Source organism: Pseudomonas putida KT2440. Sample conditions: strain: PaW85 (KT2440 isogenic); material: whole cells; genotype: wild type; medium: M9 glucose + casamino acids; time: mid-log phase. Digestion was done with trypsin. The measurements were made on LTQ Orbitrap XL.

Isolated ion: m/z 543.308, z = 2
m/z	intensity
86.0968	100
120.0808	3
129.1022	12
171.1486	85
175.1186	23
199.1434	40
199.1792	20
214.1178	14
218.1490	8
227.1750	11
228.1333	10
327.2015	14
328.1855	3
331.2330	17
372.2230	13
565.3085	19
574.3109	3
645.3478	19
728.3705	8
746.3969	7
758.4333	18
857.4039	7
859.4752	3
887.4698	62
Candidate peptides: {"VVELANWVR": "99%"}
PTMs: none
Chemical formula: C50H80N14O13
Bond coverage: 5 of 8
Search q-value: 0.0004
Precursor neutral mass: 1084.601 Da
Order taken from the database: N6-V8
Annotated peaks:
175.1186 → y1
574.3109 → y4
645.3478 → y5
758.4333 → y6
887.4698 → y7
199.1434 → b2
328.1855 → b3
171.1486 → a2
86.0968 → Imm-L/I